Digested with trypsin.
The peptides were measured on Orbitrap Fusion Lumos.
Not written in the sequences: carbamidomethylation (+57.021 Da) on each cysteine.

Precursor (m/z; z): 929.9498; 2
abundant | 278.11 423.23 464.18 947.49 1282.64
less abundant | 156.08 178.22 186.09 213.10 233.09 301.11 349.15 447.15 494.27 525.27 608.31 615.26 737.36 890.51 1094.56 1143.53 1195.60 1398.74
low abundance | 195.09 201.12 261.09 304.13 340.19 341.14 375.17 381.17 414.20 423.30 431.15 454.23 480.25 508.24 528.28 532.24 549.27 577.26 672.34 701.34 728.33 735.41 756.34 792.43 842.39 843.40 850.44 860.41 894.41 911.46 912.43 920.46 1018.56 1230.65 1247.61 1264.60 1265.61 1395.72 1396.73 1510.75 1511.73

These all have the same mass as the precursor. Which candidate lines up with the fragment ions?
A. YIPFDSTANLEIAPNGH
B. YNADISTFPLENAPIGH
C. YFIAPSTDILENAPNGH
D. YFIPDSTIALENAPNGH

The answer is B. Matched fragment ions of the b and y series: 5 for A, 17 for B, 2 for C and 2 for D.

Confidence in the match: almost certain
Peak assignments: 947.49 (y9) | 423.23 (y4) | 278.11 (b2) | 1282.64 (y12) | 464.18 (b4) | 1094.56 (y10) | 494.27 (y5) | 213.10 (y2) | 1195.60 (y11) | 301.11 (internal-NAD) | 349.15 (b3) | 525.27 (internal-PLENA) | 608.31 (y6) | 447.15 (b4-17) | 186.09 (internal-NA) | 156.08 (y1) | 737.36 (y7) | 261.09 (b2-17) | 340.19 (internal-PLE) | 549.27 (a5) | 577.26 (b5) | 1510.75 (y14) | 195.09 (y2-18) | 1396.73 (y13 M+1) | 414.20 (internal-NADI) | 1265.61 (y12-17) | 850.44 (y8) | 1395.72 (y13) | 454.23 (internal-PLEN) | 201.12 (internal-IS)